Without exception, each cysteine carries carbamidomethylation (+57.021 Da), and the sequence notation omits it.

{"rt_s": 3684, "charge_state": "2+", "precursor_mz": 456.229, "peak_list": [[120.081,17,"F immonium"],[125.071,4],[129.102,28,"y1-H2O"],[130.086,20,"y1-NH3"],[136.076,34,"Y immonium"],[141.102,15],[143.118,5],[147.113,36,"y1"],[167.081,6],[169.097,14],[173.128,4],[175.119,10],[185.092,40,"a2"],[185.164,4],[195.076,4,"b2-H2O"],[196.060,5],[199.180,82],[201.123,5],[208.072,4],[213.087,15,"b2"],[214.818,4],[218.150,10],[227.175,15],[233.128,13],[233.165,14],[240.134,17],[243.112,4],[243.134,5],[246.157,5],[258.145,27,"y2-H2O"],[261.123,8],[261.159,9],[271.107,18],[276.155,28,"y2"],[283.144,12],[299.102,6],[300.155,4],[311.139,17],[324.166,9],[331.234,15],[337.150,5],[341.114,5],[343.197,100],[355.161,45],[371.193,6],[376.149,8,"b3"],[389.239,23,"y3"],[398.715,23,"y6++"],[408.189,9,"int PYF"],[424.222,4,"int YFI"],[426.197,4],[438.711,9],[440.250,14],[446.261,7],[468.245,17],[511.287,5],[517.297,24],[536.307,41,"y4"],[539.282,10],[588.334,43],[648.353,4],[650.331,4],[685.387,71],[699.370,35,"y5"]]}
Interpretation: DPYFIEK (confidence 99%)
Modified residues: none | Chemical formula: C44H62N8O13 | Backbone bonds with an ion: 6 of 6 | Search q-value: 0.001 | Neutral mass: 910.443 Da | Cleavage: one end was not made by the enzyme

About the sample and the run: The peptides come from proteins digested with trypsin. MS/MS acquired on Q Exactive HF.